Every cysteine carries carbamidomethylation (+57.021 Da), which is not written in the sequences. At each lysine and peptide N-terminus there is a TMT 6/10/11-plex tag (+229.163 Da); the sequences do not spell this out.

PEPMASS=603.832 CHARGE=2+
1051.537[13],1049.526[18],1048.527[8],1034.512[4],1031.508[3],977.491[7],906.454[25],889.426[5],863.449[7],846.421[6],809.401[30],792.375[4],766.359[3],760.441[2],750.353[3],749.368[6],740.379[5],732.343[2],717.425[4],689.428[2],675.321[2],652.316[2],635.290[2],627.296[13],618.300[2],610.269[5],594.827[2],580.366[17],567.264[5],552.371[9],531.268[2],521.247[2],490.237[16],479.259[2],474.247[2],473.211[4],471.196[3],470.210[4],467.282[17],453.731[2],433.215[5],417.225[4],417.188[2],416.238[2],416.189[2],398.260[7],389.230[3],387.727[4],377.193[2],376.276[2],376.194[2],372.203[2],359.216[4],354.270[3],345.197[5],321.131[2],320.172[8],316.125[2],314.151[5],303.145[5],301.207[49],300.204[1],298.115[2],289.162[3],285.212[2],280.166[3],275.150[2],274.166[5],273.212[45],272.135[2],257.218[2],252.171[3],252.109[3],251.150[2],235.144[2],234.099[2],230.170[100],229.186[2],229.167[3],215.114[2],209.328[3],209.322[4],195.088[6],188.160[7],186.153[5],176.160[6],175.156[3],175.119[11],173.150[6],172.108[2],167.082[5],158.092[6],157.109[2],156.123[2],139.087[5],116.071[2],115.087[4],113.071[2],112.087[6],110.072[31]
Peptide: APS[-18.0106]IHGGSGGR
Posterior probability: 0.90
PTMs: dehydration on S3
Formula: C48[13C]4H84N17[15N]O15
Calculated mass: 1205.6468 Da
Bond coverage: 9 of 10
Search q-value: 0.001
Source protein: Keratin, type I cytoskeletal 19 (KRT19, P08727)
Location: 33-43
Taxon: Homo sapiens
Residues whose order the peaks leave open: none
Fragment annotation: 230.17 intact tag, 301.21 b1, 273.21 a1, 110.07 H immonium, 809.40 y9, 906.45 y10, 467.28 b3, 580.37 b4, 490.24 y6, 627.30 y7, 175.12 y1, 552.37 a4, 320.17 internal S[-18.0106]IH, 398.26 b2, 158.09 y1-NH3, 195.09 internal HG, 112.09 R-NH3 immonium, 314.15 y7^2+, 610.27 y7-NH3, 740.38 y8, 139.09 internal PS[-18.0106]-CO, 433.22 y5, 167.08 internal PS[-18.0106], 889.43 y10-NH3, 359.22 b5^2+, 473.21 y6-NH3, 792.38 y9-NH3, 387.73 b6^2+, 417.23 internal PS[-18.0106]IH, 717.43 b5, 280.17 internal PS[-18.0106]I, 252.11 internal HGG, 289.16 y3, 377.19 internal S[-18.0106]IHG, 689.43 a5, 416.24 b7^2+, 272.14 y3-NH3, 251.15 internal IH, 376.19 y4, 474.25 internal PS[-18.0106]IHG, 479.26 b9-H2O^2+, 215.11 y2-NH3, 531.27 internal PS[-18.0106]IHGG, 416.19 y5-NH3, 453.73 y10^2+, 157.11 y1-H2O, 594.83 precursor-H2O^2+

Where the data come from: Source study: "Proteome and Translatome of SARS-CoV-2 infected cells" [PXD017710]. The analysed material came from Homo sapiens. Recorded for this sample: run type: fraction series; material: cells; fraction: 7. Digestion protease: trypsin. The instrument was Q Exactive HF, and the fragmentation method was HCD.